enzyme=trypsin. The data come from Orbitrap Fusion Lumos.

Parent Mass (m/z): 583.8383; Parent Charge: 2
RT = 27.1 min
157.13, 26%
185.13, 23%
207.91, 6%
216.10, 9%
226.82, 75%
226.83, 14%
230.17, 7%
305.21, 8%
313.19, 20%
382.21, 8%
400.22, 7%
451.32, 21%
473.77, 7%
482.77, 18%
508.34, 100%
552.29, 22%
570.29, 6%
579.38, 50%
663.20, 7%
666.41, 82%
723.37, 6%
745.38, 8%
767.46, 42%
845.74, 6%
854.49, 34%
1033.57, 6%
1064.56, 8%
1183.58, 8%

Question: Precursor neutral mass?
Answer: M = (m/z − 1.00728) × 2 = 1165.662 Da.

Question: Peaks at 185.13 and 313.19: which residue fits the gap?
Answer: Measured gap 128.06 versus residue mass 128.06: a match to glutamine (Q).

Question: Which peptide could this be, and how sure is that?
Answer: AIQSTSAGK[TMTpro]
Est. probability: 99%

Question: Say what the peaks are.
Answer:
y2 508.34
y4 666.41
y3 579.38
y5 767.46
y6 854.49
a2 157.13
b2 185.13
y1 451.32
b3 313.19
y7-H2O^2 482.77
internal-QS 216.10
cleaved tag 305.21
b4-H2O 382.21
b4 400.22
b6-H2O 570.29

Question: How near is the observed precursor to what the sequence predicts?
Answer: The error is -0.6 ppm, given a calculated m/z of 583.8386.

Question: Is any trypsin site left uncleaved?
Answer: No missed sites.